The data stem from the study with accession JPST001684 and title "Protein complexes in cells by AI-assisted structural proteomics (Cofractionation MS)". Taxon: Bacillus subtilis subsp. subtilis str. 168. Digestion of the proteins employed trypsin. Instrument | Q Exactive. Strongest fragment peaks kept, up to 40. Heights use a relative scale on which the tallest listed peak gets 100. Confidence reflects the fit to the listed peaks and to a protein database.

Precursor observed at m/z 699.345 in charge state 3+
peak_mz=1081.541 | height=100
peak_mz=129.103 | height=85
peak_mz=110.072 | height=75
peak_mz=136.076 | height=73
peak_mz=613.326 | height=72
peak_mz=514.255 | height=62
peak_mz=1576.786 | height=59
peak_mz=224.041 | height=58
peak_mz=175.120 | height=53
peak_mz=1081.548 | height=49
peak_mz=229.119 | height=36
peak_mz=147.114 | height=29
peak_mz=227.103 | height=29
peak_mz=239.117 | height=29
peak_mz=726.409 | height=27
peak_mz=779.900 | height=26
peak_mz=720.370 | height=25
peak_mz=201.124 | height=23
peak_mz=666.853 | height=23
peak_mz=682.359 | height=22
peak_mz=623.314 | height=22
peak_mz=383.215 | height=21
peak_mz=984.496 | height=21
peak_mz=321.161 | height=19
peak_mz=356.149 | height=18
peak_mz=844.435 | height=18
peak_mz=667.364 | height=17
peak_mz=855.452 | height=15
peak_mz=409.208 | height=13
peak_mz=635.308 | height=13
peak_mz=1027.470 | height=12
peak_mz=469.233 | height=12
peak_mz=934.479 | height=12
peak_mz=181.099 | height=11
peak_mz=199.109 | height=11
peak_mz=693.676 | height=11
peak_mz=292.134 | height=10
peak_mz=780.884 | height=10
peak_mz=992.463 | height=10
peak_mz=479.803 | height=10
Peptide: LDYQHTEKPEELVMHAR - 99%
Modifications: none; Molecular formula: C91H142N26O29S; Bond coverage: 11 of 16; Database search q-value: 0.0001; Residues the ladder does not order: L1-D2, Y3-Q4, T6-K8, H15-A16
Ions assigned: 175.120 -> y1; 383.215 -> y3; 514.255 -> y4; 613.326 -> y5; 726.409 -> y6; 855.452 -> y7; 984.496 -> y8; 1081.548 -> y9; 720.370 -> y12^2; 1576.786 -> y13; 623.314 -> y15^3; 229.119 -> b2; 779.900 -> y13-H2O^2; 201.124 -> a2; 693.676 -> parent-NH3^3; 199.109 -> int. PE-CO; 227.103 -> int. PE; 239.117 -> int. HT; 356.149 -> int. PEE; 469.233 -> int. PEEL; 110.072 -> immonium H; 136.076 -> immonium Y